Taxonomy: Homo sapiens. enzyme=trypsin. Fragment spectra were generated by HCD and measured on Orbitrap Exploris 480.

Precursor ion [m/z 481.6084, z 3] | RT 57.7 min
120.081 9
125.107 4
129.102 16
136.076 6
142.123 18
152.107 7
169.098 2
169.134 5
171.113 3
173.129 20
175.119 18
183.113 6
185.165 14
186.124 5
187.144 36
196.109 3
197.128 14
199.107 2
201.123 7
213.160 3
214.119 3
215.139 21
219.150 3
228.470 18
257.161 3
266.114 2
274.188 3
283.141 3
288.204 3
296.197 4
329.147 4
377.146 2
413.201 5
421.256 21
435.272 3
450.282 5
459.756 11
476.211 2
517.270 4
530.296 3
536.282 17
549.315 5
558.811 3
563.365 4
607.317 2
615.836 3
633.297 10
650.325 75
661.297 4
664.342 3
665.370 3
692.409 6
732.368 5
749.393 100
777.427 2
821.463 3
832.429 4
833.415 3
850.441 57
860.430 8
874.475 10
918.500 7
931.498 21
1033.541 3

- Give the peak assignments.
  immonium F: 120.08
y1: 175.12
a2: 185.17
b2: 213.16
y2: 288.20
y3: 435.27
y9^2: 530.30
y4: 549.32
y10^2: 558.81
y11-17^2: 607.32
y11^2: 615.84
y5: 664.34
y12^2: 665.37
y6: 777.43
y7: 874.48
y8: 931.50

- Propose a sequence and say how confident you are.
  LVNGKGPLDNFLR (99%)

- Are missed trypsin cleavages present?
  Yes; the enzyme missed 1, after K5.